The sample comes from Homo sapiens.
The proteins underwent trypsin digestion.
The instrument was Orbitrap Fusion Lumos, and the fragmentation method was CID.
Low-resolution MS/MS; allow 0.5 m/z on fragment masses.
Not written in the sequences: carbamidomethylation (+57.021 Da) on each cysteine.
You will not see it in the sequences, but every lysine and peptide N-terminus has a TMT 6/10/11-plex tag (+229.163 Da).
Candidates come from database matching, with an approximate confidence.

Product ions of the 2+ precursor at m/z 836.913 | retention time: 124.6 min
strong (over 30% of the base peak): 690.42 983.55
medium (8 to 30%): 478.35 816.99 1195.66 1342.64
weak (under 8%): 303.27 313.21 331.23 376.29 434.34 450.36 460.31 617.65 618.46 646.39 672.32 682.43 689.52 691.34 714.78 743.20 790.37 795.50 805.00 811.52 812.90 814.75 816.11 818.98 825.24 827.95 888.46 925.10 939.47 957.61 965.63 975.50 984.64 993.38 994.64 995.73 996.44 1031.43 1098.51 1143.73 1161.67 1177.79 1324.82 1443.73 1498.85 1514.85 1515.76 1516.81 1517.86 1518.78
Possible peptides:
  TFPDPTSWYSSR (near certain, 99%)
PTMs: only the fixed ones
Elemental formula: C74[13C]4H110N17[15N]O23
Bond coverage: 6 of 11
Protein match: Serine/threonine-protein kinase ATR (ATR, Q13535)
Location: 2443-2454
Precursor neutral mass: 1671.811 Da
Matched peaks: a2 at 450.36, b2-H2O at 460.31, b2 at 478.35, b4 at 690.42, b4 isotope at 691.34, prec-H2O++ at 827.95, y8-H2O at 965.63, b7 at 975.50, y8 at 983.55, y8 isotope at 984.64, b8 at 1161.67, y10 at 1195.66, b9 at 1324.82, y11 at 1342.64